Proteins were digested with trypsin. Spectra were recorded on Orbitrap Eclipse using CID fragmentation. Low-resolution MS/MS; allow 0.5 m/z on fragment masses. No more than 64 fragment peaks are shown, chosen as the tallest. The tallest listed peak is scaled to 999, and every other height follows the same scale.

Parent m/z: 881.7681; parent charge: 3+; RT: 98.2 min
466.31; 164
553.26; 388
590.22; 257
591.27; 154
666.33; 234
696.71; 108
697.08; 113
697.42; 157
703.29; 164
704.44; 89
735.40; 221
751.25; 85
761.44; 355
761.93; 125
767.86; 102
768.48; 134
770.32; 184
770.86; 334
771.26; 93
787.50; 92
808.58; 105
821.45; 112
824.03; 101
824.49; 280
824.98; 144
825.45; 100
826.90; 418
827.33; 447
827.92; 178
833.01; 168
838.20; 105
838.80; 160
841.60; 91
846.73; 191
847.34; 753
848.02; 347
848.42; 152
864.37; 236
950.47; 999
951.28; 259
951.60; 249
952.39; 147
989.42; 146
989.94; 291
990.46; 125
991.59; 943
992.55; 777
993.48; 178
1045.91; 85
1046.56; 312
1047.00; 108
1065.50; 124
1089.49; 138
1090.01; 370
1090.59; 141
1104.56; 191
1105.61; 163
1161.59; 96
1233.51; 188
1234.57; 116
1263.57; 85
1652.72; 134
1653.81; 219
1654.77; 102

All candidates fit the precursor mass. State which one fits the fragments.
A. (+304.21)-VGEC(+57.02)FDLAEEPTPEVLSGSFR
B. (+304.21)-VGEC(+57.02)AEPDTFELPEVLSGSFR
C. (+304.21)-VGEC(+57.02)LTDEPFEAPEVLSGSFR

B fits best.

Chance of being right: 99%
Identified fragments: {"y4": 466.31, "y5": 553.26, "b3": 590.22, "y6": 666.33, "b11-H2O++": 761.44, "b11++": 770.32, "b5": 821.45, "b12++": 827.33, "y15++": 847.34, "b6": 950.47, "b6 iso1": 951.28, "b15++": 989.94, "y9": 991.59, "b16++": 1045.91, "b17++": 1090.01, "y10": 1104.56, "y10 iso1": 1105.61, "b19++": 1161.59, "y11": 1233.51, "y11 iso1": 1234.57, "b9": 1263.57, "b12": 1652.72}